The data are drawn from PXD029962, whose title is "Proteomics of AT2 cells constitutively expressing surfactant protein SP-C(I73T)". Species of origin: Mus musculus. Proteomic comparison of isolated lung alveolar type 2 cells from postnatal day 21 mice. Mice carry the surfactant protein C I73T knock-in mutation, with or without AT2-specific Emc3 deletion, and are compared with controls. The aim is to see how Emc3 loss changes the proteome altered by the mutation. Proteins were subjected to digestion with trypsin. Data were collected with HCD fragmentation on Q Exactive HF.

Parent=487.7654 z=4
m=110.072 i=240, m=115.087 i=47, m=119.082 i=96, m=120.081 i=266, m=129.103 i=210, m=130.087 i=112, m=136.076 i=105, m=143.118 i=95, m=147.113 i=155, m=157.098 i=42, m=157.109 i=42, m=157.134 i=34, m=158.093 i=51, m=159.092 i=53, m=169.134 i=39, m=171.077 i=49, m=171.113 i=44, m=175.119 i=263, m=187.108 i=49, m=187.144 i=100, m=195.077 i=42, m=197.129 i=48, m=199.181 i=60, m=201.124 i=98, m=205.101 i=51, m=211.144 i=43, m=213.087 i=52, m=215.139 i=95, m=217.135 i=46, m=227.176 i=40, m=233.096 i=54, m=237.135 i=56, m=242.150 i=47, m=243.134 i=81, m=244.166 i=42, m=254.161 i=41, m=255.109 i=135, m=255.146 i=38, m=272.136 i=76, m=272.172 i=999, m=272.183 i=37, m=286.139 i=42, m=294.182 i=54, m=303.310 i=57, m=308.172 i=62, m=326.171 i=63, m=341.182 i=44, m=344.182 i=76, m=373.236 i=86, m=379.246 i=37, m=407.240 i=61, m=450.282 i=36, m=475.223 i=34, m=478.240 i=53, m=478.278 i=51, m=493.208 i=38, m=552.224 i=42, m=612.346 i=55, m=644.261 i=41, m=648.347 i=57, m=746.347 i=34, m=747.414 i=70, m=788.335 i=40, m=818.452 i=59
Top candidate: IETMLGDVAVAVHPKDPR, probability 0.90
Modified residues: none
Calculated monoisotopic mass: 1947.0248 Da
Mass error: +4.0 ppm
Explained intensity: 44%
Backbone bonds with an ion: 6 of 17
From protein: Valine--tRNA ligase (Vars1, Q9Z1Q9)
Measured neutral mass: 1947.032 Da
Peak assignments: y2 at 272.172, y1 at 175.119, immonium H at 110.072, a2 at 215.139, b2 at 243.134, b3 at 344.182, b3-H2O at 326.171, AVH internal at 308.172, VAVH internal at 407.240, y5 at 612.346, HPKD internal at 478.240, y1-NH3 at 158.093, AVA internal at 242.150, PKD internal at 341.182, y1-H2O at 157.109, LGD internal at 286.139, y2-H2O at 254.161, y2-NH3 at 255.146, b4 at 475.223